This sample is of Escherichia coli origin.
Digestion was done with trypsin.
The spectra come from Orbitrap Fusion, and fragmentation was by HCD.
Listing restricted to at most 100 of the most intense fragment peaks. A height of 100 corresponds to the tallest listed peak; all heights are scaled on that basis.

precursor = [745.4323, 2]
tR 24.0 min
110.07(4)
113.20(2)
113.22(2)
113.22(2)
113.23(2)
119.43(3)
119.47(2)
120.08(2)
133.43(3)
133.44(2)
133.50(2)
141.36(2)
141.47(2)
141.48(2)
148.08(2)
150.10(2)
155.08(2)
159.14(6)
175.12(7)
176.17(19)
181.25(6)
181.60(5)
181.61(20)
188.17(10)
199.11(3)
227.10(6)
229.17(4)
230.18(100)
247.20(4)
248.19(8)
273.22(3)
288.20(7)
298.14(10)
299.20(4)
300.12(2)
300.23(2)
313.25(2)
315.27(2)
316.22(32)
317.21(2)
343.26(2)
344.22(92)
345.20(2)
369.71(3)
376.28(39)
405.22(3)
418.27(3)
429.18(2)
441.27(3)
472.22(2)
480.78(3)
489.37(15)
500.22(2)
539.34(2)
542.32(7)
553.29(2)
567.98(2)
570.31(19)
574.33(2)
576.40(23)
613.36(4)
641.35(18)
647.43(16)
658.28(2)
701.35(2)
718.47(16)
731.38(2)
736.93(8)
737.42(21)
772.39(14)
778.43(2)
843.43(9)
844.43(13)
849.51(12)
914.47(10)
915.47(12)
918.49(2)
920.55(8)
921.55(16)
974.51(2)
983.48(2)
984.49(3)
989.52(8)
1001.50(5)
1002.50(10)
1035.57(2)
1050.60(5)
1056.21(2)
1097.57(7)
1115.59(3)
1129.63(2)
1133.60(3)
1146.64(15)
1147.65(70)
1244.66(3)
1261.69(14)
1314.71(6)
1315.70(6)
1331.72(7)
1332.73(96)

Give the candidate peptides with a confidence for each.
(+229.16)-NPEAMAASLK(+229.16)
Assignment confidence: 99%

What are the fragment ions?
- 316.22: a1+
- 344.22: b1+
- 376.28: y1+
- 441.27: b2+
- 489.37: y2+
- 542.32: a3+
- 553.29: b3-NH3+
- 570.31: b3+
- 576.40: y3+
- 613.36: a4+
- 641.35: b4+
- 647.43: y4+
- 718.47: y5+
- 736.93: p-NH3++
- 772.39: b5+
- 843.43: b6+
- 849.51: y6+
- 914.47: b7+
- 915.47: b7+ iso1
- 920.55: y7+
- 983.48: b8-H2O+
- 984.49: b8-NH3+
- 1001.50: b8+
- 1097.57: b9-NH3+
- 1129.63: y9-NH3+
- 1146.64: y9+

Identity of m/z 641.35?
The m/z 641.35 peak is b4+, meaning the first 4 residues (NPEA), charge 1+.

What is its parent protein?
Acetyl-coenzyme A carboxylase carboxyl transferase subunit alpha (accA, P0ABD6), residues 278 to 287.

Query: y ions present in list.
y1, y2, y3, y4, y5, y6, y7 and y9.

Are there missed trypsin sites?
There are none.